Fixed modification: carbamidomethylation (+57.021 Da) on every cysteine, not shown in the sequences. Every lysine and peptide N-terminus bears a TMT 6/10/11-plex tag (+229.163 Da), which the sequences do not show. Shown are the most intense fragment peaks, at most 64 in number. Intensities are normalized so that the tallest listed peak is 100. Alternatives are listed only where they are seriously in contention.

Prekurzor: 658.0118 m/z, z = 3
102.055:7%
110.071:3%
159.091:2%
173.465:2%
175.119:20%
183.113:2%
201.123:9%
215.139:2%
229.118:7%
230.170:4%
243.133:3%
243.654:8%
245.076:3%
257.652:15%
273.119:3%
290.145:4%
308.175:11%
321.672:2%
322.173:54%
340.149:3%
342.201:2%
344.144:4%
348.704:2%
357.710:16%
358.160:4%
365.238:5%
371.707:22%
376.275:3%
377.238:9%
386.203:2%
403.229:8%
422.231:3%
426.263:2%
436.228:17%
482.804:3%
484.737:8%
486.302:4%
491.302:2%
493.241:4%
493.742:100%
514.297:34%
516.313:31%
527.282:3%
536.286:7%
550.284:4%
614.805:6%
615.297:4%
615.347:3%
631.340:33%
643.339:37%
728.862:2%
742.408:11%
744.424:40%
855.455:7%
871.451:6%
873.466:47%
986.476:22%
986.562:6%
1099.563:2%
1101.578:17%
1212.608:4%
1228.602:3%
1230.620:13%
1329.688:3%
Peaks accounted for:
- y_1, 175.119
- y_2, 290.145
- y_3, 403.229
- y_4, 516.313
- y_5, 631.340
- y_6, 744.424
- y_7, 873.466
- y_9, 1101.578
- y_10, 1230.620
- y_11, 1329.688
- b_1, 377.238
- b_2, 514.297
- b_2(2+), 257.652
- b_3, 643.339
- b_3(2+), 322.173
- b_4, 742.408
- b_4(2+), 371.707
- b_5, 871.451
- b_5(2+), 436.228
- b_6, 986.476
- b_6(2+), 493.742
- b_7, 1099.563
- b_7(2+), 550.284
- b_8, 1228.602
- b_8(2+), 614.805
- b_10(2+), 728.862
- y_2-NH3, 273.119
- y_3-NH3, 386.203
- y_7-H2O, 855.455
- y_10-H2O, 1212.608
- b_6-H2O(2+), 484.737
- a_2, 486.302
- a_3, 615.347
- internal-EV-CO, 201.123
- internal-IE-CO, 215.139
- internal-EV, 229.118
- internal-IE, 243.133
- internal-ED, 245.076
- internal-EVE-H2O, 340.149
- internal-LDL, 342.201
- internal-VED, 344.144
- internal-EVE, 358.160
- Imm-E, 102.055
- Imm-H, 110.071
- tag ion, 230.170
Potential peptides:
1) FHEVEDIELDLLDR	near certain, 99%
Formula: C85[13C]4H139N20[15N]O29
Calculated mass: 1971.0152 Da
Intensity explained: 88%
Backbone bonds with an ion: 13 of 13
Protein's organism: Chaetomium thermophilum
Order not shown by the fragments: none

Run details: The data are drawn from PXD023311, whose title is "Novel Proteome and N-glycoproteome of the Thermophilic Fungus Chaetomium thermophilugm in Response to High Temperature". Sampled organism(s): Thermochaetoides thermophila. Sample details: strain: CGMCC 3.17990; material: mycelium; medium: CCM medium; time: 3 days growth; temperature: 30, 50 and 55 °C mixed in one TMT set; fraction: 3. enzyme=trypsin. Fragmentation was carried out by HCD, with Q Exactive Plus as the instrument.